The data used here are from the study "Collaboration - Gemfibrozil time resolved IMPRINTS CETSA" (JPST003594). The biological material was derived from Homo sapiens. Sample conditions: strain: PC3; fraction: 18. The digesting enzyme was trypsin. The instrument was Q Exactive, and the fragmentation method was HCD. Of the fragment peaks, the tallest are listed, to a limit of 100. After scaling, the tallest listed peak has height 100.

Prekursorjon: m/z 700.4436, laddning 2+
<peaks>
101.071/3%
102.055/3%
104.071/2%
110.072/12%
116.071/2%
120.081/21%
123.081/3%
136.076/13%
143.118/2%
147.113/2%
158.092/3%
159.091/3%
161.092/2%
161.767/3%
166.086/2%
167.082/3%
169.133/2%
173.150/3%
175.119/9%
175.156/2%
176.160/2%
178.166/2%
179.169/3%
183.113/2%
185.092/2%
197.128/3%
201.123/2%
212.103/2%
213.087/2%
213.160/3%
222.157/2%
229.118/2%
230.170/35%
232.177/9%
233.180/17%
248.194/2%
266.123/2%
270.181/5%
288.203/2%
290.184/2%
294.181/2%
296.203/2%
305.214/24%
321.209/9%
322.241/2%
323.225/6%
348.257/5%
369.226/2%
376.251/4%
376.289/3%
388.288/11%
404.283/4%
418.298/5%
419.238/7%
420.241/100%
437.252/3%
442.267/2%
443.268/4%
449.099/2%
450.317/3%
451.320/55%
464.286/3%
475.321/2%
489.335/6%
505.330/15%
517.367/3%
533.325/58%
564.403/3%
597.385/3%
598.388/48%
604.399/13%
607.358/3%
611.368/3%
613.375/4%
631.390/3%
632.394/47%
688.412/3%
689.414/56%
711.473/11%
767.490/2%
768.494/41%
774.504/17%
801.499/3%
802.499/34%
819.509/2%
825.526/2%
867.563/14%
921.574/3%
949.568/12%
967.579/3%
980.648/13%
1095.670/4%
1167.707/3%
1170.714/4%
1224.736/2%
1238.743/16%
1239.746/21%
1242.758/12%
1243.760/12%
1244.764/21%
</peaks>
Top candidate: [TMTpro]-DLVGIFK[TMTpro]
Probability correct: 99%
Modified residues: a TMTpro tag on the N-terminus and a TMTpro tag on K7
Calculated monoisotopic mass: 1398.8732 Da
Error: -0.4 ppm
Share of listed intensity explained: 60%
Bonds covered: 6 of 6
Species: Homo sapiens
Stretches of unproven order: none
Fragment annotation:
120.08,Imm-F
213.16,internal LV
270.18,internal LVG
305.21,whole tag
420.24,b1
451.32,y1
505.33,a2
533.33,b2
598.39,y2
604.40,a3
632.39,b3
689.41,b4
711.47,y3
768.49,y4
774.50,a5
802.50,b5
867.56,y5
921.57,a6
949.57,b6
980.65,y6